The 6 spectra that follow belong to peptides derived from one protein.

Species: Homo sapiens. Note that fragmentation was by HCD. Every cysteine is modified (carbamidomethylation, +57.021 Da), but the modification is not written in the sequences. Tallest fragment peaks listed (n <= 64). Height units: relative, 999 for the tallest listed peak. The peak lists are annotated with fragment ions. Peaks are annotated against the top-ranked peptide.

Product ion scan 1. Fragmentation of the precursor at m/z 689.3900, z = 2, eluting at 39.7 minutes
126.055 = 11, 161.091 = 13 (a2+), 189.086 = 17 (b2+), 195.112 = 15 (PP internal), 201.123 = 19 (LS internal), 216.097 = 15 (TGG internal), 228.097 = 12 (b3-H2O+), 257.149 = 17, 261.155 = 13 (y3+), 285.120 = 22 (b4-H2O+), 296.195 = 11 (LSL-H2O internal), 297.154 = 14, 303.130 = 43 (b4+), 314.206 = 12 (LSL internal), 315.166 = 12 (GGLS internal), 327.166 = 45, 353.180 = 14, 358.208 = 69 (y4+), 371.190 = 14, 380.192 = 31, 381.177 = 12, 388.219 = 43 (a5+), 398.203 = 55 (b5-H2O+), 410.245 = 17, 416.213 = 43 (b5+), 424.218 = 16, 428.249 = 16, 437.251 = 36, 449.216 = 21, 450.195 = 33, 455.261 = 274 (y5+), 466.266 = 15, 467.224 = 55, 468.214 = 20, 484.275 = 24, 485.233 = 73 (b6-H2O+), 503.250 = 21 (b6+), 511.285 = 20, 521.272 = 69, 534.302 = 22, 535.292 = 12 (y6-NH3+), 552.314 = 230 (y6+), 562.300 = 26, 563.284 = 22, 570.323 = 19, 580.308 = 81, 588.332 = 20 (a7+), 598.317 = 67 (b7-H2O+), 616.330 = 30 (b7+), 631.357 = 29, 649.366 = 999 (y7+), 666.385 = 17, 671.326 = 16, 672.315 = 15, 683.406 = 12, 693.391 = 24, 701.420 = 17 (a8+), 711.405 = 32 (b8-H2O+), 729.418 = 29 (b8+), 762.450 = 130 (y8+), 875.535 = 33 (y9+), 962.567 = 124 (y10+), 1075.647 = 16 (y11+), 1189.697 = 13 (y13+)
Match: STGGLSLLPPPPGGK - 0.99

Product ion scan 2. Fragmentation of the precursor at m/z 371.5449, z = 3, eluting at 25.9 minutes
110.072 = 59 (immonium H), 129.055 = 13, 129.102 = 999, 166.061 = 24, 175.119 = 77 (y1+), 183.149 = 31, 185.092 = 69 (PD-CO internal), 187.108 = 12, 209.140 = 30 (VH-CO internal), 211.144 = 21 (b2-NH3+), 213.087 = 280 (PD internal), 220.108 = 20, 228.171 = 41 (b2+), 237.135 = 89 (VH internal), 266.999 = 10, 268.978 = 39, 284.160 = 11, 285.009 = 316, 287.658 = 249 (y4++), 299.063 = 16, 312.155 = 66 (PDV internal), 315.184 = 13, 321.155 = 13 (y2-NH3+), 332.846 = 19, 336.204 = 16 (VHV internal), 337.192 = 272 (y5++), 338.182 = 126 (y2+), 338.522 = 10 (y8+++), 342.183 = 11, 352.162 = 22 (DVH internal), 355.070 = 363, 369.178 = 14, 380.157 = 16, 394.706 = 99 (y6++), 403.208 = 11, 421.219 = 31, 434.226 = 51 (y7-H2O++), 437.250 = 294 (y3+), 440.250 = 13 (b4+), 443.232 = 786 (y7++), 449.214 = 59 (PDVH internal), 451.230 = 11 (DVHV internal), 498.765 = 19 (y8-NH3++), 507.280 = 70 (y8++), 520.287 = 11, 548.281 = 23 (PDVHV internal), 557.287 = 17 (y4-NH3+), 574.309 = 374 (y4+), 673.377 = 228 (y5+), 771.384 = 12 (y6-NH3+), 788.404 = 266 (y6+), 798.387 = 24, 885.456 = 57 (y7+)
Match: VKPDVHVYR - 0.99

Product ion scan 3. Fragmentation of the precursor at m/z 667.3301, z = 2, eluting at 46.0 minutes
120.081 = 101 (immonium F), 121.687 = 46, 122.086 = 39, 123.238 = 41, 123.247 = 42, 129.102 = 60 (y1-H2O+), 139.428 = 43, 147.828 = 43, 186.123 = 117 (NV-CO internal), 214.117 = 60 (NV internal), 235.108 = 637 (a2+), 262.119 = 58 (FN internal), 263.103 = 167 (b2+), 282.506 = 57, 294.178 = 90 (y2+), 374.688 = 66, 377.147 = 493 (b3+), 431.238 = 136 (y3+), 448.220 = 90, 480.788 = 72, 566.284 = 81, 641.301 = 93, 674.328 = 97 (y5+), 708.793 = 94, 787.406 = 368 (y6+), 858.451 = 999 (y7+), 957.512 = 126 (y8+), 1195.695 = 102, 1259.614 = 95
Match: DFNVALQDHFK - 0.99

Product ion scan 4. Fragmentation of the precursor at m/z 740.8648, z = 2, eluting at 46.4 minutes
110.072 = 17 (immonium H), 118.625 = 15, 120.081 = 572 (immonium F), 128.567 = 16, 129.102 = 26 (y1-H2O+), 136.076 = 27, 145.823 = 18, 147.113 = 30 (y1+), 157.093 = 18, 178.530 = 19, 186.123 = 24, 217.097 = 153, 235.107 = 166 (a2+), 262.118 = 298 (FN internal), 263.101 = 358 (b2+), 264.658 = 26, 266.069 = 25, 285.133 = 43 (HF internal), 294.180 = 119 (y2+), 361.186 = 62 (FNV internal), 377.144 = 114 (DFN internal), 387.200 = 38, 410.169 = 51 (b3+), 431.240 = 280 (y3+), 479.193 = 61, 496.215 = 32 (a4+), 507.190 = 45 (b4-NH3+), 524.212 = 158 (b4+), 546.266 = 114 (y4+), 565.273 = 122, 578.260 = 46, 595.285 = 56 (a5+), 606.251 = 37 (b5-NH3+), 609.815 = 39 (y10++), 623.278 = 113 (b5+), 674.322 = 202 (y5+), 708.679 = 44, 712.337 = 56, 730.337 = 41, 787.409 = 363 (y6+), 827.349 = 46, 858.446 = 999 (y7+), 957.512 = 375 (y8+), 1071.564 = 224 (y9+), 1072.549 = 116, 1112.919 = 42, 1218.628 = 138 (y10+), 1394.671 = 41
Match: FDFNVALQDHFK - 0.99

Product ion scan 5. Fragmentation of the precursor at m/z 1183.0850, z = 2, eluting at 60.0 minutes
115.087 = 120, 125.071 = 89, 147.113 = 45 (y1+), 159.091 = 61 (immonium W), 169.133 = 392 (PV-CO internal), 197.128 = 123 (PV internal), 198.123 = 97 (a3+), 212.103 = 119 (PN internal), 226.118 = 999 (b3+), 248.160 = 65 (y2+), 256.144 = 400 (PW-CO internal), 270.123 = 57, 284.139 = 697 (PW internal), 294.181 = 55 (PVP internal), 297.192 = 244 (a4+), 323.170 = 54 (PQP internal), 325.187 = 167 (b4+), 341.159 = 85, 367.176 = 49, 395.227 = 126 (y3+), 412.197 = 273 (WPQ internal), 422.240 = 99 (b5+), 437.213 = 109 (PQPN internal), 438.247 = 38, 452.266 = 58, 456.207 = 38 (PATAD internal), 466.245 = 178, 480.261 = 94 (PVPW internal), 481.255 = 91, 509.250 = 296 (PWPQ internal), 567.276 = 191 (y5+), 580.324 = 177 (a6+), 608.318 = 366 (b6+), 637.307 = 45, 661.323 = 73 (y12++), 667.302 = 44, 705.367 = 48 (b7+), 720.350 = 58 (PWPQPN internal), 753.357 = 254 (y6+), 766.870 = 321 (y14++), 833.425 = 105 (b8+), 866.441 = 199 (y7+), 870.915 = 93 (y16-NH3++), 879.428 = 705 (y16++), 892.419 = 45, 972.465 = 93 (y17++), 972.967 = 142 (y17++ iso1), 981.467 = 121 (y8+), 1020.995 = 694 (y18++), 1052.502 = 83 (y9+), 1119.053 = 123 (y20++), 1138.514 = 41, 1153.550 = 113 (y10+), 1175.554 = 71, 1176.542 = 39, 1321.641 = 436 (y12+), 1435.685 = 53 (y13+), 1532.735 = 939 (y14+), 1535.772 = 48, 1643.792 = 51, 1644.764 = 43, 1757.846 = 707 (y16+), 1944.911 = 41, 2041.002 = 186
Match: GAPVPWPQPNPATADIWGDFTK - 0.99

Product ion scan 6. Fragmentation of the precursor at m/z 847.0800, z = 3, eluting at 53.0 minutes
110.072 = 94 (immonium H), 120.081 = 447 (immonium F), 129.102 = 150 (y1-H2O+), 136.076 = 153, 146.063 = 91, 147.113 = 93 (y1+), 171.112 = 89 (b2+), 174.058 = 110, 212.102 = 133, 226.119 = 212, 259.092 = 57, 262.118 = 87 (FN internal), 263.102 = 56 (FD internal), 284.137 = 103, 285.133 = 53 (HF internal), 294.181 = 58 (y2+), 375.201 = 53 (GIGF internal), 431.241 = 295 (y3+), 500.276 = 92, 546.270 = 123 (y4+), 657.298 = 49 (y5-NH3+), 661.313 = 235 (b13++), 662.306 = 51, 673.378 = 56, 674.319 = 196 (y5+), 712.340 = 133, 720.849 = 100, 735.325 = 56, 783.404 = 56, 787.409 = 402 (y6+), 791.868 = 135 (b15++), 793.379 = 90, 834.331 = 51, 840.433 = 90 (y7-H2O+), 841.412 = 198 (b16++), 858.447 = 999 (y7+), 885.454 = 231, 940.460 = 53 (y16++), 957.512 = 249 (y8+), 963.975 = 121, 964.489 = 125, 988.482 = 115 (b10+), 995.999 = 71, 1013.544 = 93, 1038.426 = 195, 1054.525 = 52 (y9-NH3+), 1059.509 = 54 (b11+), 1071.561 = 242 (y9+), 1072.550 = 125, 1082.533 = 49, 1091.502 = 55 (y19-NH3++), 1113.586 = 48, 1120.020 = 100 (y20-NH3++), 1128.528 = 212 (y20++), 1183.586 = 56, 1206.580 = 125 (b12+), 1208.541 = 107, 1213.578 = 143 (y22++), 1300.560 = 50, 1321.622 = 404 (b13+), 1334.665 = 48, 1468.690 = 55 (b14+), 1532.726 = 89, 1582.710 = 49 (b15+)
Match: IGIGFGDRGDAFDFNVALQDHFK - 0.99

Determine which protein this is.
Adaptin ear-binding coat-associated protein 2 (NECAP2, Q9NVZ3).

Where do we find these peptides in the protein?
VKPDVHVYR (12-20), IGIGFGDRGDAFDFNVALQDHFK (105-127), FDFNVALQDHFK (116-127), DFNVALQDHFK (117-127), STGGLSLLPPPPGGK (181-195), GAPVPWPQPNPATADIWGDFTK (224-245).

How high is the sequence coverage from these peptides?
Sequence coverage is 26% (69 of 263 residues).